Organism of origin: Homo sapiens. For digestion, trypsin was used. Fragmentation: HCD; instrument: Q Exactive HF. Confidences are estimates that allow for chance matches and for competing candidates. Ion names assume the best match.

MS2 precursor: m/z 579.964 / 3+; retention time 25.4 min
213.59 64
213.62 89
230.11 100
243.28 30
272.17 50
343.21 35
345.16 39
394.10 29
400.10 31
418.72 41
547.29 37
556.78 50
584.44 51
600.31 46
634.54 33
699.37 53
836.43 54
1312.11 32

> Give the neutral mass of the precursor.
1736.870 Da [(m/z − 1.00728) × 3].

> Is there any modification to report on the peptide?
Yes, modified as follows: carbamidomethylation on C4 and acetylation on K8.

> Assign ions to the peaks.
272.17 is y2 +PR; 343.21 is y3 +A; 600.31 is y5 +QE; 699.37 is y6 +V; 836.43 is y7 +H; 418.72 is y7++; 547.29 is y9++ +SK[Acetyl]; 230.11 is b2 +TQ; 345.16 is AC[Carbamidomethyl]L internal

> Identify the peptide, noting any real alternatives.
{"TQAC[Carbamidomethyl]LASK[Acetyl]HVQEAPR": 0.99}

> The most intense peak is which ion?
The peak at m/z 230.11 is assigned to b2, which represents the first 2 residues (TQ), charge 1+.

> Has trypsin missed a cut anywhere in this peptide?
There are none.

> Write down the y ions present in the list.
y2, y3, y5, y6, y7 and y9.

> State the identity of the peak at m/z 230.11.
That peak, m/z 230.11, is b2: the first 2 residues (TQ), charge 1+.